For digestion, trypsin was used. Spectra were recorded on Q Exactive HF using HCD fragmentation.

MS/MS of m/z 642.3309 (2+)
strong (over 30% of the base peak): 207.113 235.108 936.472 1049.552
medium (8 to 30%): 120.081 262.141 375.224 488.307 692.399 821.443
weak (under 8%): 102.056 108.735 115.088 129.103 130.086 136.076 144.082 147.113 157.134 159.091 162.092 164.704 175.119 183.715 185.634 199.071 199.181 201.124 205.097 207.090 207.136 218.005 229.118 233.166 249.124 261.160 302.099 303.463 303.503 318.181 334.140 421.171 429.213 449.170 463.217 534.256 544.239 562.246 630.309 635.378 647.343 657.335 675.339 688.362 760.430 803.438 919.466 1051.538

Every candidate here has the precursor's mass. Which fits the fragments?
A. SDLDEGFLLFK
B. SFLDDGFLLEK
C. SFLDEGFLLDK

It's C: SFLDEGFLLDK. Count of matched b and y ions: 1 for A, 6 for B and 11 for C.

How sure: very high, 99%
Peaks accounted for: immonium E (102.06), immonium F (120.08), y_1-18 (129.10), y_1-17 (130.09), y_1 (147.11), internal LD-28 (201.12), internal GF (205.10), a_2 (207.11), internal LD (229.12), internal FL-28 (233.17), b_2 (235.11), internal FL (261.16), y_2 (262.14), internal DEG (302.10), internal GFL (318.18), internal EGF (334.14), y_3 (375.22), internal DEGF (449.17), b_4 (463.22), y_4 (488.31), y_5 (635.38), y_6 (692.40), y_7-18 (803.44), y_7 (821.44), y_8 (936.47), y_9 (1049.55)